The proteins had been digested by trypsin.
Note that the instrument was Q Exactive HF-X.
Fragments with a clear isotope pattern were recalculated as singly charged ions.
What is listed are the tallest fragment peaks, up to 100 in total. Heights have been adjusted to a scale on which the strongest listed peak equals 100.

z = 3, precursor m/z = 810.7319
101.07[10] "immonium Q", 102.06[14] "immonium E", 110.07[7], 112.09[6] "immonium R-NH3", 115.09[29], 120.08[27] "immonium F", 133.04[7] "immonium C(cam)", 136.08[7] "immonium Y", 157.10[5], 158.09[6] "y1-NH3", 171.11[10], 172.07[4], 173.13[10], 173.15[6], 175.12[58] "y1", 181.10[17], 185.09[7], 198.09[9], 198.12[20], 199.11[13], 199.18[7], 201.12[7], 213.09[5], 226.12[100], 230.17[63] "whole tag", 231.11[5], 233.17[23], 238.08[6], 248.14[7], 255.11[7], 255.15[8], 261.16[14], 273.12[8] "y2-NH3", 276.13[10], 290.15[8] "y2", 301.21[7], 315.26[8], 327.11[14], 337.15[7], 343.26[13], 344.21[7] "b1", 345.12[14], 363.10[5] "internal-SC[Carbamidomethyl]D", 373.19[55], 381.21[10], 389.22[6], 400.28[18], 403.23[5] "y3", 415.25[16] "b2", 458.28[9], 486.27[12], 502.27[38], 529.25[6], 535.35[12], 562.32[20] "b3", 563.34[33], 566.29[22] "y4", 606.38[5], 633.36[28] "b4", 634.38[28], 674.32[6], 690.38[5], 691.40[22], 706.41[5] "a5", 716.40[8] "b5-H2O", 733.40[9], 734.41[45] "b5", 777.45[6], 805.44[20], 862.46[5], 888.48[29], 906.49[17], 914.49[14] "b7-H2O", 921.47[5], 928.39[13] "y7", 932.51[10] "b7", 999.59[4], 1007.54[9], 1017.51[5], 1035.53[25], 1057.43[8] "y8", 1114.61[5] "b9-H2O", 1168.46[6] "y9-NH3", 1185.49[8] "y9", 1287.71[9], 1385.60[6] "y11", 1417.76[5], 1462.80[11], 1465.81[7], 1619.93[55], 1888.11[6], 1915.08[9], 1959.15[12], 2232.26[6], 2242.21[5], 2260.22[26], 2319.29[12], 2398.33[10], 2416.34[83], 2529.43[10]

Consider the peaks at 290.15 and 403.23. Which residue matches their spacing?
The two peaks differ by 113.08; this matches leucine or isoleucine (L/I), residue mass 113.08.

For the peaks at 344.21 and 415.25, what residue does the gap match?
With a residue mass of 71.04, alanine (A) matches the gap of 71.04.

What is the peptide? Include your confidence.
[TMT6plex]-NAFATPTISLQESC[Carbamidomethyl]DYLDR
Probability correct: 99%

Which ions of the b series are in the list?
b1, b2, b3, b4, b5 and b7.

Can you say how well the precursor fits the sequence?
Taking 810.7318 as the calculated m/z, the error equals +0.1 ppm.

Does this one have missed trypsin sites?
There are none.